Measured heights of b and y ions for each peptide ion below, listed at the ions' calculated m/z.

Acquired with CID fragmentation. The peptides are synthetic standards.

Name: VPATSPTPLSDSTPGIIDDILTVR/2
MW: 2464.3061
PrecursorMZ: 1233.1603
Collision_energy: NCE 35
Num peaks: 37
369.213 4 b4
375.235 22 y3
456.245 31 b5
488.319 45 y4
553.298 6 b6
601.403 185 y5
654.346 88 b7
700.393 4 y13++
716.430 175 y6
751.398 7 b8
801.423 4 y15++
831.457 130 y7
864.483 55 b9
944.541 220 y8
951.515 34 b10
957.015 10 y18++
1049.057 101 y20++
1057.625 26 y9
1066.542 271 b11
1114.647 63 y10
1153.573 40 b12
1211.699 999 y11
1254.621 85 b13
1312.747 100 y12
1351.674 4 b14
1399.779 437 y13
1408.695 10 b15
1514.806 119 y14
1521.780 73 b16
1601.838 225 y15
1634.864 49 b17
1714.922 31 y16
1749.891 88 b18
1811.975 418 y17
1864.917 70 b19
1913.023 32 y18
1978.002 19 b20

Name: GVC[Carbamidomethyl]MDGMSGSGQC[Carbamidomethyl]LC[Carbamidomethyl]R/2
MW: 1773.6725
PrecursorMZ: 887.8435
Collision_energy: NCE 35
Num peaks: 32
317.128 27 b3
335.150 22 y2
448.168 26 b4
448.234 26 y3
469.203 1 y8++
512.719 3 y9++
563.195 26 b5
578.239 5 y10++
608.264 83 y4
620.217 9 b6
664.263 4 y12++
736.323 30 y5
751.257 58 b7
793.344 83 y6
809.799 171 y14++
838.289 52 b8
859.333 999 y15++
880.376 42 y7
895.311 5 b9
937.398 134 y8
982.343 17 b10
1024.430 190 y9
1039.364 14 b11
1155.470 23 y10
1167.423 26 b12
1212.492 104 y11
1327.453 59 b13
1327.519 59 y12
1440.537 31 b14
1458.559 16 y13
1600.568 20 b15
1618.590 1 y14

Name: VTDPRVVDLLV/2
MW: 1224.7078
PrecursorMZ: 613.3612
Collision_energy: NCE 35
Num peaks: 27
201.123 14 b2
231.170 52 y2
285.156 1 b5++
316.150 23 b3
344.254 9 y3
384.224 3 b7++
407.263 1 y7++
413.203 11 b4
441.738 44 b8++
455.790 9 y8++
459.281 17 y4
498.280 188 b9++
513.303 30 y9++
554.822 999 b10++
558.350 12 y5
563.827 42 y10++
569.304 35 b5
657.418 11 y6
668.373 33 b6
767.441 54 b7
813.519 2 y7
882.468 29 b8
910.572 74 y8
995.552 173 b9
1025.599 33 y9
1108.636 43 b10
1126.647 3 y10